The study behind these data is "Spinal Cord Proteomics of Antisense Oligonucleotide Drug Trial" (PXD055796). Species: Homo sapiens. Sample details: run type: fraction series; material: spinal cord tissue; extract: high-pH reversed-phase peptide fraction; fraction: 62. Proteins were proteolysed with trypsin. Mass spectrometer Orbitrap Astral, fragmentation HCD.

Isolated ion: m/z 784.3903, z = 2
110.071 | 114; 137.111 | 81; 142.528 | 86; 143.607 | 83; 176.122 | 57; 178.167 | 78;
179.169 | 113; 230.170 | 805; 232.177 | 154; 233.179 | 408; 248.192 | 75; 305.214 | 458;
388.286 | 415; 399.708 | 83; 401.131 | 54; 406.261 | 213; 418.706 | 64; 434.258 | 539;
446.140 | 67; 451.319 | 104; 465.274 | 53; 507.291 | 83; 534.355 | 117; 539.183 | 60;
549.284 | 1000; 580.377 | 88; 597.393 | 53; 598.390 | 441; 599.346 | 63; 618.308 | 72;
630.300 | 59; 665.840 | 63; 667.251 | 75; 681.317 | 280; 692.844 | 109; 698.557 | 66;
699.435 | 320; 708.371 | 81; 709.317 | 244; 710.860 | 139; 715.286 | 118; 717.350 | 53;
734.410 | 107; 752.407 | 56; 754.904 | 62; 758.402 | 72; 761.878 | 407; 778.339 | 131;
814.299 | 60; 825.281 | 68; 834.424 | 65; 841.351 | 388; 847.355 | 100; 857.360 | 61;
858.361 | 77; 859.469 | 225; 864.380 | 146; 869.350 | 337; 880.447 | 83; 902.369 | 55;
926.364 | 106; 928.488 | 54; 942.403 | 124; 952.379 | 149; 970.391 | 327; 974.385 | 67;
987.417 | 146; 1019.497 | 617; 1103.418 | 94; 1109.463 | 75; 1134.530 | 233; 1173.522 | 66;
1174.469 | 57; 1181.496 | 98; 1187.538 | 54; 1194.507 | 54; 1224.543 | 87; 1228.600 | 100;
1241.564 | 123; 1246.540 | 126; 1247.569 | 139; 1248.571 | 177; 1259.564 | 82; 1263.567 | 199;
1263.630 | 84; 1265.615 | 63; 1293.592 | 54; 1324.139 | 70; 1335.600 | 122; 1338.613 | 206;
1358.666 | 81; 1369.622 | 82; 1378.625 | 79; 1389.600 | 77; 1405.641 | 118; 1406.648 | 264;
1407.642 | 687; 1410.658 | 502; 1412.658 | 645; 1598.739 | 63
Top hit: (+304.21)-EDC(+57.02)C(+57.02)TK(+304.21)F (confidence 0.98)
Modifications: a TMTpro tag on the N-terminus, carbamidomethylation on C3, carbamidomethylation on C4 and a TMTpro tag on K6 | Formula: C54[13C]14H108N12[15N]4O21S2 | Calculated mass: 1566.7667 Da | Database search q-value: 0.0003 | Source protein: Neuronal membrane glycoprotein M6-b (GPM6B, Q13491) | Stretches of unproven order: K6-F7
Peak assignments: 305.214: cleaved tag, 406.261: a1, 434.258: b1, 549.284: b2, 580.377: y2-H2O, 598.390: y2, 681.317: a3, 692.844: b6-H2O²⁺, 699.435: y3, 709.317: b3, 841.351: a4, 859.469: y4, 869.350: b4, 942.403: a5, 952.379: b5-H2O, 970.391: b5, 1019.497: y5, 1134.530: y6